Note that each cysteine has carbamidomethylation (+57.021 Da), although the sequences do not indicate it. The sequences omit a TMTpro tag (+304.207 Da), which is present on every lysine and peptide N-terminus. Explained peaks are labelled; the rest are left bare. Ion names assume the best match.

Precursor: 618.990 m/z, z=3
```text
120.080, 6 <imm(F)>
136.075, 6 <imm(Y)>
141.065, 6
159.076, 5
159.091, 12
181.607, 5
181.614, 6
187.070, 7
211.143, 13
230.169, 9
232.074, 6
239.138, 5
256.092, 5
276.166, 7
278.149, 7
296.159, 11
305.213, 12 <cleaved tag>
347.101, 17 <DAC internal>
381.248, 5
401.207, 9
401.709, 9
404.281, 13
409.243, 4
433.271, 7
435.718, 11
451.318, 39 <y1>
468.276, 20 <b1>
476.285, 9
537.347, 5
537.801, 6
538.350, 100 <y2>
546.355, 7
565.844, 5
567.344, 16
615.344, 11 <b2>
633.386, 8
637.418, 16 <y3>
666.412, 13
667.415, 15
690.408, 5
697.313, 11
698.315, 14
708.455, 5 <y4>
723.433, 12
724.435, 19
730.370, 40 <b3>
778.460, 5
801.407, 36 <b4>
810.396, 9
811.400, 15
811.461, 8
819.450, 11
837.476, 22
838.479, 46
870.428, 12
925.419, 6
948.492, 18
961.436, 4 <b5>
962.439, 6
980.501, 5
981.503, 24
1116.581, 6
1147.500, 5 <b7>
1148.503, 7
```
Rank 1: YFDACADAVSK
Certainty: 0.99
Not ruled out: none found
PTMs: only the fixed ones
Formula: C70[13C]14H129N15[15N]4O25S
Intensity explained: 39%
Cleavages seen: 9 of 10
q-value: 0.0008
From protein: Ceramide transfer protein (CERT1, Q9Y5P4)
Location: 181-191
Protein's organism: Homo sapiens
Stretches of unproven order: A6-D7

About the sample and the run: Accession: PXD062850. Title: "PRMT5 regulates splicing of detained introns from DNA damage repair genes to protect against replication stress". Species: Homo sapiens. Recorded for this sample: material: Merkel cell carcinoma cells. Proteins were proteolysed with trypsin. Mass spectrometer: Orbitrap Eclipse. Fragmentation method: HCD.